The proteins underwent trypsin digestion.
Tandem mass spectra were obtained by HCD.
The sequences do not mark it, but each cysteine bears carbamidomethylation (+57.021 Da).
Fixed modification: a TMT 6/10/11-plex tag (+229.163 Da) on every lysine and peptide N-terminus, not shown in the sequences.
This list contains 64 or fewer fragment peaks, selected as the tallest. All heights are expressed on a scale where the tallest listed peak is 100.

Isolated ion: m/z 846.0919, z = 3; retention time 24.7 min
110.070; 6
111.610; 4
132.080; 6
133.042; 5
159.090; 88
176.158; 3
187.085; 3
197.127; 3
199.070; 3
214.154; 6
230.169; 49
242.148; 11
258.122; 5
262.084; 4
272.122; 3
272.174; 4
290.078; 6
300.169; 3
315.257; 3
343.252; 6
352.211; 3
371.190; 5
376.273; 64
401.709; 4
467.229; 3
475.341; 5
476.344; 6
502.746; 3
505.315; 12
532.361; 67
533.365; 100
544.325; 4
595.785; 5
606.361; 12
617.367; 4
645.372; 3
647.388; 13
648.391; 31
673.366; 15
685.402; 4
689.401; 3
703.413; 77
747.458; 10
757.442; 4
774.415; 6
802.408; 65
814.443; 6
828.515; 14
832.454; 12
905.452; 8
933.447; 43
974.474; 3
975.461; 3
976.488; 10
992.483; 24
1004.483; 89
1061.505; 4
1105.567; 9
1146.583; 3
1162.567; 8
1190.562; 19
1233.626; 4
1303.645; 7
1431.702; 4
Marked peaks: {"376.273": "y1 +K", "505.315": "y2 +E", "606.361": "y3 +T", "703.413": "y4 +P", "352.211": "y4(2+)", "832.454": "y5 +E", "992.483": "y6 +C", "1105.567": "y7 +I", "1233.626": "y8 +Q", "343.252": "b1 +I", "544.325": "b4 +GGS", "673.366": "b5 +E", "802.408": "b6 +E", "933.447": "b7 +M", "1004.483": "b8 +A", "1190.562": "b9 +W", "1303.645": "b10 +L", "1431.702": "b11 +Q", "685.402": "y4-18", "814.443": "y5-18", "974.474": "y6-18", "975.461": "y6-17", "315.257": "a1", "645.372": "a5", "774.415": "a6", "905.452": "a7", "976.488": "a8", "1162.567": "a9", "214.154": "internal-LQ-28", "242.148": "internal-LQ", "258.122": "internal-AW", "262.084": "internal-CE-28", "272.174": "internal-WL-28", "290.078": "internal-CE", "300.169": "internal-WL", "133.042": "immonium C(cam)", "159.090": "immonium W", "230.169": "tag ion"}
Rank 1: IGGSEEMAWLQICEPTEK
How sure: very high
Other candidates: none in contention
Modifications: only the fixed ones; Molecular formula: C105[13C]8H180N24[15N]2O35S2; Explained intensity: 69%